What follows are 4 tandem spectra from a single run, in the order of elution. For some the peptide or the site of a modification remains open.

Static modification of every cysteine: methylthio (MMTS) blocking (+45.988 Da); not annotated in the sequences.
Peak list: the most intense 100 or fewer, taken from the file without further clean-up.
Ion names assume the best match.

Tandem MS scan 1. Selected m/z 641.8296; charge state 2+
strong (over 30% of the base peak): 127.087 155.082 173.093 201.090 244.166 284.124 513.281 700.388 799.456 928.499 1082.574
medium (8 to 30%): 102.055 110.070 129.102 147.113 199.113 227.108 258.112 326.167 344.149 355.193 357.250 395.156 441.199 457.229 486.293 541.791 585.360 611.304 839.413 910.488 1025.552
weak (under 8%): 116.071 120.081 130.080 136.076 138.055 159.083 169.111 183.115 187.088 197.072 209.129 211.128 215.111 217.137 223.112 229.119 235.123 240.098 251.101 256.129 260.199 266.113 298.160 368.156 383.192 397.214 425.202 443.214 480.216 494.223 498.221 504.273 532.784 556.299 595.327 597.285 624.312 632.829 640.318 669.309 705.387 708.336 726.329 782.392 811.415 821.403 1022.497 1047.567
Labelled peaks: -
Assignment: none found

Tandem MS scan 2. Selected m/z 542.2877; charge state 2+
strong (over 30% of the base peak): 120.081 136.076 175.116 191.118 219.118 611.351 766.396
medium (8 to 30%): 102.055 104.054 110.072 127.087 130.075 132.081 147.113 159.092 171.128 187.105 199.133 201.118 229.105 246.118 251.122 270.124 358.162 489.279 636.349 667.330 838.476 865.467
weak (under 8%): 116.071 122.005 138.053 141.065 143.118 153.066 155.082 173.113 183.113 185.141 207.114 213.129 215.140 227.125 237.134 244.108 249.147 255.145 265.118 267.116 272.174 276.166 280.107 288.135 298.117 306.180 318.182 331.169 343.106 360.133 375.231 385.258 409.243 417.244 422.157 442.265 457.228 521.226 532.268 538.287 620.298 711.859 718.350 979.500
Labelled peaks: 102.055 = imm(E), 104.054 = imm(M), 175.116 = y(1), 255.145 = y(2)-17, 272.174 = y(2), 306.180 = y(5)^2, 343.106 = b(3)-17, 360.133 = b(3), 385.258 = y(3), 611.351 = y(5), 838.476 = y(7)
Assignment: NMNLPEIPR, probability 65%

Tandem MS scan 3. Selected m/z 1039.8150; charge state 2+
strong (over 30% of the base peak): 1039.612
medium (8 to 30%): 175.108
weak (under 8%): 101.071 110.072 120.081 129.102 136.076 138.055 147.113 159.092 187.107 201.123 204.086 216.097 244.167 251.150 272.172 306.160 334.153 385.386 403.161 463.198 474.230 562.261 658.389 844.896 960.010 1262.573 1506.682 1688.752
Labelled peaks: -
Assignment: unknown

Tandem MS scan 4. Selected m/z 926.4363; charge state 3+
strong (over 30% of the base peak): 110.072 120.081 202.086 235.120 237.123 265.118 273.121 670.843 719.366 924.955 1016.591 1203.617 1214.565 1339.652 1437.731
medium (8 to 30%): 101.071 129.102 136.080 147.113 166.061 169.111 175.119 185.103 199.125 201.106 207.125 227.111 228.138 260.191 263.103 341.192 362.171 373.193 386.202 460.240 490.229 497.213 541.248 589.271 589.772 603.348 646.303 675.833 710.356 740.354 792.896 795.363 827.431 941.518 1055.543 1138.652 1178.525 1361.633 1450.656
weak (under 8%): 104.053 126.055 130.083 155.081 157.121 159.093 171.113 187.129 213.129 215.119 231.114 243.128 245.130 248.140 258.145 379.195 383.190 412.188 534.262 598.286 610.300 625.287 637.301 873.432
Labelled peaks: -
Assignment: unassigned

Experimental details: The material is from Gallus gallus. Recorded for this sample: strain: specific-pathogen-free White Leghorn; material: spleen; time: 4 days post-infection. Proteolysis was carried out with trypsin. Spectra were acquired on Q Exactive.